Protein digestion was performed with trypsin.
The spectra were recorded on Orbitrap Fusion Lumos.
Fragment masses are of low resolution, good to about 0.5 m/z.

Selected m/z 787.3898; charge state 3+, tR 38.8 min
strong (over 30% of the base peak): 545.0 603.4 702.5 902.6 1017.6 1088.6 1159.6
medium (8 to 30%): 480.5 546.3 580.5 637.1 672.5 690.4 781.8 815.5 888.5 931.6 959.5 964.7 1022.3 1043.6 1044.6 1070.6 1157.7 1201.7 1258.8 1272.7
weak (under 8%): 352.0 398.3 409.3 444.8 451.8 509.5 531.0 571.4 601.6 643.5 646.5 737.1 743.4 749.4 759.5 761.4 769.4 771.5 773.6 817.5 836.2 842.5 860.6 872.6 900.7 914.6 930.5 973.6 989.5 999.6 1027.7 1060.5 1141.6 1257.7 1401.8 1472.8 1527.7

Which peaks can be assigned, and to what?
{"409.3": "y_3", "444.8": "b_8^2", "451.8": "y_8^2", "480.5": "b_9^2", "509.5": "y_9^2", "545.0": "b_10^2 or y_10^2", "546.3": "y_4", "571.4": "b_11-18^2", "580.5": "b_11^2", "601.6": "y_11^2", "603.4": "y_5", "637.1": "y_12^2 or b_12^2", "672.5": "b_13^2", "690.4": "b_6", "702.5": "y_6", "737.1": "y_14^2", "771.5": "b_7-18", "773.6": "b_15^2", "781.8": "prec-18^3", "815.5": "y_7", "836.2": "y_16^2", "888.5": "b_8", "900.7": "y_17^2", "902.6": "y_8", "931.6": "a_9", "959.5": "b_9", "964.7": "y_18^2", "999.6": "y_9-18", "1017.6": "y_9", "1022.3": "y_19^2", "1060.5": "a_10", "1070.6": "b_10-18 or y_10-18", "1088.6": "y_10 or b_10", "1141.6": "b_11-18", "1159.6": "b_11", "1201.7": "y_11", "1272.7": "y_12 or b_12", "1401.8": "y_13", "1472.8": "y_14"}

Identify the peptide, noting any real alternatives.
- DAMDKEVVAEAIADSLVGHAYR [99%]

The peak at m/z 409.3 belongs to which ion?
Peak m/z 409.3 -> y_3: the last 3 residues (AYR), charge 1+.

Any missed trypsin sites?
1 skipped, after K5.

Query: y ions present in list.
y3, y4, y5, y6, y7, y8, y9, y11, y13, y14, y16, y17, y18 and y19.